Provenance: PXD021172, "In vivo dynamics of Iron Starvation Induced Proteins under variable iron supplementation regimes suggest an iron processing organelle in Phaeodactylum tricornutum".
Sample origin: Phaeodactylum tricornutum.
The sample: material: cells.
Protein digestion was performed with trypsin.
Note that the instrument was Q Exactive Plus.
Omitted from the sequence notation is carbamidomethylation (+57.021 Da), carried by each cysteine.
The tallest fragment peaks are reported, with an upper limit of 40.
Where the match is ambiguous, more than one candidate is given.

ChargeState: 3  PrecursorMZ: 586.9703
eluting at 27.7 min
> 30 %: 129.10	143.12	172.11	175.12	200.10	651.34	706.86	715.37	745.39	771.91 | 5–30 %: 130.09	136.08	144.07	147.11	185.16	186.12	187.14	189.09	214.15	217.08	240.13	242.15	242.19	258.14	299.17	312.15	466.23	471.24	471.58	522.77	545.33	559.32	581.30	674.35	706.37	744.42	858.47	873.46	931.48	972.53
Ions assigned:
ion	m/z
y1+ +R	175.12
y8++	466.23
y9++ +I	522.77
y11++ +KE	651.34
y13++ +IQ	771.91
b2+ +DT	217.08
y12-H2O++	706.37
y12-NH3++	706.86
b3-H2O+	312.15
a2+	189.09
prec-NH3+++	581.30
internal IQ-CO	214.15
internal KE-H2O	240.13
internal IQ	242.15
internal KE	258.14
Likeliest peptide: DTIQKEIAAREEAER
Match confidence: 90%
PTMs: none | Formula: C72H123N23O28 | Calculated mass: 1757.8908 Da | Error: -1.0 ppm | Explained intensity: 38% | From protein: Uncharacterized protein (PTTT1_LOCUS9473, A0A8J9SXT2) | Taxon: Phaeodactylum tricornutum | Observed mass: 1757.889 Da | Residues the ladder does not order: D1-T2, I3-Q4, K5-E6, A8-E14